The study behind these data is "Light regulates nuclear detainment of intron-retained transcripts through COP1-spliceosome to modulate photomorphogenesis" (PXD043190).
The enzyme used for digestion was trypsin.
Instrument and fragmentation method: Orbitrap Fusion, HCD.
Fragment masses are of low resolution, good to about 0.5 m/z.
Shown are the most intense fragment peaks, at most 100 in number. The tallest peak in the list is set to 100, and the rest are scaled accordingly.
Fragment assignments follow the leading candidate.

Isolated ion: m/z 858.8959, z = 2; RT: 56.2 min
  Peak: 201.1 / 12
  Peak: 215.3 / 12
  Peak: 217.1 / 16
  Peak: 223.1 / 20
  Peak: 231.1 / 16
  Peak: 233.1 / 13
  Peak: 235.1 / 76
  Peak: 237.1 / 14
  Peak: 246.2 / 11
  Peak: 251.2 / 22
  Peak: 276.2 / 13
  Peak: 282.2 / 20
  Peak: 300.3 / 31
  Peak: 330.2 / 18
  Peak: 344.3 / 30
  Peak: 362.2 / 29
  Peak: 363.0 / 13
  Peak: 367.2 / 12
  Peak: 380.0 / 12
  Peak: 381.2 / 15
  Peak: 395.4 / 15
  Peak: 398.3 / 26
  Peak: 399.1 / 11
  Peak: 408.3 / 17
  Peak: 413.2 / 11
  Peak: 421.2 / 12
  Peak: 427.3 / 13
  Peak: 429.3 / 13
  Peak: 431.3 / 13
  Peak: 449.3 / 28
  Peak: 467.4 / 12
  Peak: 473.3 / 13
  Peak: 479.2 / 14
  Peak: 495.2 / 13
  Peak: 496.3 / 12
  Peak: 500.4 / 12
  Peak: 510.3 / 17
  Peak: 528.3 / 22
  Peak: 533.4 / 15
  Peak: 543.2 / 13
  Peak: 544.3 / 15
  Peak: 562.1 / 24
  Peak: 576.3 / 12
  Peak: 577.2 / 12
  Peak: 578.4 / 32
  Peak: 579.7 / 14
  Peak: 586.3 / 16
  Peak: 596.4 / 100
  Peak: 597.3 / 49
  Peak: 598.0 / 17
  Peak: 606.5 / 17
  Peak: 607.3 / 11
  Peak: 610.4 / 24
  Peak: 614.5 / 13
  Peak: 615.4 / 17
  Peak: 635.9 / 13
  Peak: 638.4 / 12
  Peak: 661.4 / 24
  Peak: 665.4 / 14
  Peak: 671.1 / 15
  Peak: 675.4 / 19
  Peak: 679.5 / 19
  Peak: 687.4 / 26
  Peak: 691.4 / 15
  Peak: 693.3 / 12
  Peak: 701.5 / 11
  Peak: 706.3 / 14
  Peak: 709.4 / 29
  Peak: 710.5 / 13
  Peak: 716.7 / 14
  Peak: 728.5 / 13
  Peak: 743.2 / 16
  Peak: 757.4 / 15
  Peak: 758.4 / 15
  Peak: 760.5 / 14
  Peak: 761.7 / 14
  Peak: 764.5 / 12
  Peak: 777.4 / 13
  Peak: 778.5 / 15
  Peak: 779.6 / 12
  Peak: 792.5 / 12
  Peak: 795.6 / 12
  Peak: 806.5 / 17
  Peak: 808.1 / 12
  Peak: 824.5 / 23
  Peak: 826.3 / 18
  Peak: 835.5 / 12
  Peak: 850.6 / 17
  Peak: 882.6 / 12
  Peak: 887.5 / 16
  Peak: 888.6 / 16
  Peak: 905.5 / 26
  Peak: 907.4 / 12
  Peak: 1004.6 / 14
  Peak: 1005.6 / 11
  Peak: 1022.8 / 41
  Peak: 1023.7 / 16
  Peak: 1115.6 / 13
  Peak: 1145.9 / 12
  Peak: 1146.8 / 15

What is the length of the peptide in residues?
15 amino acid residues.

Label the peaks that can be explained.
596.4: y5 | 235.1: y2 | 597.3: y5 iso1 | 1022.8: b9 | 578.4: y5-18 | 300.3: b3 | 398.3: y3 | 528.3: b5 | 282.2: b3-18 | 615.4: b6 | 1023.7: b9 iso1 | 395.4: b4-18 | 778.5: b7 | 1004.6: b9-18 | 760.5: b7-18 | 500.4: a5 | 907.4: b8 | 413.2: b4 | 1005.6: b9-18 iso1

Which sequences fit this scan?
VVTIDSYEDVPTYSE
Estimated confidence: near certain, 99%
Alternatives: none close

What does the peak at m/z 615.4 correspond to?
The signal at m/z 615.4 corresponds to b6, namely the first 6 residues (VVTIDS), charge 1+.

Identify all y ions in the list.
y2, y3 and y5.